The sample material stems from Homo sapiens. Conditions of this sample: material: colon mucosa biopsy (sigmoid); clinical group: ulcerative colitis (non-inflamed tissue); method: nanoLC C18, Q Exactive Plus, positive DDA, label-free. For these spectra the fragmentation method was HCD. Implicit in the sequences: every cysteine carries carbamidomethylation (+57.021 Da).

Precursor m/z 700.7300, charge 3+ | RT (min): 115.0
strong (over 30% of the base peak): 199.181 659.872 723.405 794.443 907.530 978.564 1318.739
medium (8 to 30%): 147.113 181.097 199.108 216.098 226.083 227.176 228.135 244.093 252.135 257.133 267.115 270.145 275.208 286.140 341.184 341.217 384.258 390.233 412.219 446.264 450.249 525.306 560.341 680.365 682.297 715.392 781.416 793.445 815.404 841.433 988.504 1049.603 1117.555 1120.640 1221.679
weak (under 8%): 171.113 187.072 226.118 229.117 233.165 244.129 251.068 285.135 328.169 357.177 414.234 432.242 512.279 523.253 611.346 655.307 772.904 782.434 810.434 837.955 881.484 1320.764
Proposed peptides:
#1 [Carbamyl]-LRIINEPTAAAIAYGLDKK [99%]
PTMs: carbamylation on the N-terminus
Chemical formula: C94H158N26O28
Calculated mass: 2099.1739 Da
Bonds covered: 14 of 18
Precursor neutral mass: 2099.168 Da
Annotated peaks:
  147.11 y1
  275.21 y2
  390.23 y3
  560.34 y5
  723.41 y6
  794.44 y7
  907.53 y8
  978.56 y9
  1049.60 y10
  525.31 y10²⁺
  1120.64 y11
  1221.68 y12
  611.35 y12²⁺
  1318.74 y13
  659.87 y13²⁺
  781.42 y15²⁺
  837.96 y16²⁺
  715.39 y14-H2O²⁺
  772.90 y15-NH3²⁺
  171.11 int GL
  181.10 int PT-H2O
  199.11 int PT
  199.18 int II-CO
  216.10 int NE-CO
  226.08 int NE-H2O
  227.18 int II
  228.14 int IN
  229.12 int LD
  244.09 int NE
  244.13 int DK
  252.14 int PTA-H2O
  270.15 int PTA
  286.14 int GLD
  341.18 int PTAA
  341.22 int IIN
  357.18 int INE
  412.22 int PTAAA
  414.23 int GLDK